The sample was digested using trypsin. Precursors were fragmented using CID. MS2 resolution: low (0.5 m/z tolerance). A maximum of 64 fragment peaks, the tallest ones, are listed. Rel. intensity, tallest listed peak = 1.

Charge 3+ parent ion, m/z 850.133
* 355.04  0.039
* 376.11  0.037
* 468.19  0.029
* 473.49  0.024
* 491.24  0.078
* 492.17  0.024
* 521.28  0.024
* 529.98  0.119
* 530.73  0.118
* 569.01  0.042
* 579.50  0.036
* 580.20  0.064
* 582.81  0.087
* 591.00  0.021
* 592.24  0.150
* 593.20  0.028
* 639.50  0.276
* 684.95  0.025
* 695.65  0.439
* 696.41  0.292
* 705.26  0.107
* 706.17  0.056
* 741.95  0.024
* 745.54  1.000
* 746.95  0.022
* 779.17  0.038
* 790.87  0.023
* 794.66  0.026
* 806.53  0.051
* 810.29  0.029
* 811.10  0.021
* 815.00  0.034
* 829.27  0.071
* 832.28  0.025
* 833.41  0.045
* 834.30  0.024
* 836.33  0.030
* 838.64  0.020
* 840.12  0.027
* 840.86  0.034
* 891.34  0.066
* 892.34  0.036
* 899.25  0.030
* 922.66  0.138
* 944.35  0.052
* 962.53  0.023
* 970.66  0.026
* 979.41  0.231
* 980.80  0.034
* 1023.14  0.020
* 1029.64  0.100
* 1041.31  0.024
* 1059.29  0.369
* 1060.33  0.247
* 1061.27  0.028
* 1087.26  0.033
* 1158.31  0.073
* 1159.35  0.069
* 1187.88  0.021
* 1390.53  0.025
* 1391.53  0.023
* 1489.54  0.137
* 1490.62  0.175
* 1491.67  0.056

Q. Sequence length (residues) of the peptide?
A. 18 amino acid residues.

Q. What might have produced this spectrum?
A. (tmt)-LC(cam)GSYPQELIVPAWITDK(tmt)
Match confidence: almost certain, 99%

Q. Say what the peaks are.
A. 745.54 = b11++ | 695.65 = b10++ | 1059.29 = y7 | 639.50 = b9++ | 1060.33 = y7 M+1 | 979.41 = b15++ | 592.24 = y3 | 922.66 = b14++ | 1489.54 = b11 | 529.98 = y7++ | 705.26 = y4 | 1029.64 = b16++ | 582.81 = b8++ | 491.24 = y2 | 829.27 = b13++ | 891.34 = y5 | 706.17 = y4 M+1 | 944.35 = y6-H2O | 376.11 = y1 | 892.34 = y5 M+1 | 810.29 = b5 | 593.20 = y3 M+1 | 1390.53 = b10 | 492.17 = y2 M+1 | 1391.53 = b10 M+1 | 962.53 = y6

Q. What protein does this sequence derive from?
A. Phosphatidylinositol-3,5-bisphosphate 3-phosphatase MTMR3 (Mtmr3, Q8K296), residues 187 to 204.

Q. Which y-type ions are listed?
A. y1, y2, y3, y4, y5, y6 and y7.

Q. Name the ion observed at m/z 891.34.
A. For m/z 891.34, the assignment is y5: the last 5 residues (WITDK), charge 1+.